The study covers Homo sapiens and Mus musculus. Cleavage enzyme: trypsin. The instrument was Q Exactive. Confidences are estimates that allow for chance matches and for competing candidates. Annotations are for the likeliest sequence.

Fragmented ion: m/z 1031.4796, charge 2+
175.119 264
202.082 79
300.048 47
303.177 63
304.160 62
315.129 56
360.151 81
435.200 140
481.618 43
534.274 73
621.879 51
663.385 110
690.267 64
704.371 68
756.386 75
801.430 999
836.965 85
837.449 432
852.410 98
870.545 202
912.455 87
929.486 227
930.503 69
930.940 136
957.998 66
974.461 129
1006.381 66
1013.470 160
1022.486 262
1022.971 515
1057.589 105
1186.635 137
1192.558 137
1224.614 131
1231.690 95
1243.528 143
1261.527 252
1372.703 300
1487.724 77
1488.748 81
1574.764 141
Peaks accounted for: y1 +R at 175.119, y2 +E at 304.160, y3 +M at 435.200, y4 +V at 534.274, y6 +GL at 704.371, y7 +P at 801.430, y8 +Q at 929.486, y9 +K at 1057.589, y10 +E at 1186.635, y12 +GE at 1372.703, y13 +D at 1487.724, y14 +S at 1574.764, y17 2+ +GTQ at 930.940, y18 2+ +S at 974.461, b2 +NS at 202.082, b4 +GT at 360.151, b7 +QSD at 690.267, b12 at 1261.527, y8-NH3 at 912.455, b12-H2O at 1243.528, p-H2O 2+ at 1022.486, p-NH3 2+ at 1022.971
Peptide: NSGTQSDGEEKQPGLVMER - 99%
Modified residues: none
Formula: C82H136N26O34S
Theoretical neutral mass: 2060.9433 Da
Error: +0.7 ppm
Share of listed intensity explained: 68%
Bonds covered: 15 of 18
From protein: LLGL scribble cell polarity complex component 2 (LLGL2, Q6P1M3)
Protein's organism: Homo sapiens
Order taken from the database: G3-T4, G8-E9, G14-L15